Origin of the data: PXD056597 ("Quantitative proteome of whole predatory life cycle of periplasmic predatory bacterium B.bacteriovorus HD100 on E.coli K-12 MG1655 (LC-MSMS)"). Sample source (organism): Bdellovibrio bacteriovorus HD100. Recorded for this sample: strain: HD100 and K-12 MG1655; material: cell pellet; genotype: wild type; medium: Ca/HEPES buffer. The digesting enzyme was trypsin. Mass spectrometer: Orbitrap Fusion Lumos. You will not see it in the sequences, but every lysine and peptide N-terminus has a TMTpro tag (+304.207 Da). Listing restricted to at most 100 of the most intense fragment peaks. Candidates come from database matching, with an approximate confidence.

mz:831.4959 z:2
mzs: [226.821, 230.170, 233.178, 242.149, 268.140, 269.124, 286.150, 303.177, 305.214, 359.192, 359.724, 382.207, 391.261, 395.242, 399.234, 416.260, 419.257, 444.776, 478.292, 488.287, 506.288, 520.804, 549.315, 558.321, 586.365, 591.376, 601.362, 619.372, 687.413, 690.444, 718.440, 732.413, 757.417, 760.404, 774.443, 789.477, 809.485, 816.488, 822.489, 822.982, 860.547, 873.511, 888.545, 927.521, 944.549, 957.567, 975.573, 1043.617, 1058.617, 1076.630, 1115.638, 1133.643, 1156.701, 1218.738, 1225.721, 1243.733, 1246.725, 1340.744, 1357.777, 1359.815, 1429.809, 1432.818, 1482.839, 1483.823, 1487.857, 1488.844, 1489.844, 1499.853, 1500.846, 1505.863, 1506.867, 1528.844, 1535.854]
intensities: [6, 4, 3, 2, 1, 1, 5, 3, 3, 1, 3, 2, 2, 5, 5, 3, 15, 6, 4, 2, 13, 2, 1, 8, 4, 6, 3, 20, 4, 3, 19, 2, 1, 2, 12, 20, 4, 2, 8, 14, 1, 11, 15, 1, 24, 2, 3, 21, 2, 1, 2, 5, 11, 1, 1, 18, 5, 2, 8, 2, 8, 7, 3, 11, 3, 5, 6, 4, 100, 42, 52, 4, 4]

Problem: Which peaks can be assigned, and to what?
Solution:
y9	944.549
y10	1043.617
b3	619.372
b5	789.477
b4	718.440
y12	1243.733
b6	888.545
b1	419.257
precursor-NH3++	822.982
b2	506.288
y7	774.443
y11	1156.701
y8	873.511
precursor-H2O++	822.489
a3	591.376
y3-NH3	399.234
b9	1133.643
b10	1246.725
y2-NH3	286.150
y5	586.365
y6	687.413
a2	478.292
b7	975.573
tag ion	305.214
b12	1487.857
y3	416.260
b3-H2O	601.362
a4	690.444
y2	303.177
b11	1359.815
b8-H2O	1058.617
b9-H2O	1115.638
a1	391.261
b7-H2O	957.567
internal LQ	242.149
a10	1218.738
a6	860.547
y7-NH3	757.417
y9-NH3	927.521
y12-H2O	1225.721
b8	1076.630
internal AVST	359.192

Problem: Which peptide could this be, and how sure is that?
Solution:
1. NSLVAVSTGLLQR [almost certain, 99%]

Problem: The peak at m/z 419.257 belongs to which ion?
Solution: mz=419.257; ion=b1; description=the first residue (N), charge 1+